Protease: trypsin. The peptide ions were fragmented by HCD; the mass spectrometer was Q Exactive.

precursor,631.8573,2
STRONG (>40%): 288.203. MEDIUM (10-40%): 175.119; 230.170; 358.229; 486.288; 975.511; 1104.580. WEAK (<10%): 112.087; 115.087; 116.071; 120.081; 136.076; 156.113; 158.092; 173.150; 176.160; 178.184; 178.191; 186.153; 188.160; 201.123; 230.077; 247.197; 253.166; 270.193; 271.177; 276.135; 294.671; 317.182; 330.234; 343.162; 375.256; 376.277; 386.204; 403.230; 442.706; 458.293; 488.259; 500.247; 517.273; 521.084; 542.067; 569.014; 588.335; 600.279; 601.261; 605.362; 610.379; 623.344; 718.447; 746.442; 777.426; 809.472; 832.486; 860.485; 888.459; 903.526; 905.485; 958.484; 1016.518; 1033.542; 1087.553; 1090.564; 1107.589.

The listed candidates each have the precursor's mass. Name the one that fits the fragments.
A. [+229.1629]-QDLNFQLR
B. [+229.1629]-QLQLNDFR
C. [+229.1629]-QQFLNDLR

(C)

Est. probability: 0.99
Fragment assignments: 112.09 = imm R-NH3, 120.08 = imm F, 158.09 = y1-NH3+, 175.12 = y1+, 230.08 = ND internal, 230.17 = intact tag, 270.19 = y2-H2O+, 271.18 = y2-NH3+, 276.14 = QF internal, 288.20 = y2+, 330.23 = a1+, 343.16 = LND internal, 358.23 = b1+, 386.20 = y3-NH3+, 403.23 = y3+, 458.29 = a2+, 486.29 = b2+, 500.25 = y4-NH3+, 517.27 = y4+, 605.36 = a3+, 623.34 = p-NH3++, 718.45 = a4+, 746.44 = b4+, 777.43 = y6+, 832.49 = a5+, 860.49 = b5+, 888.46 = y7-NH3+, 905.49 = y7+, 958.48 = b6-NH3+, 975.51 = b6+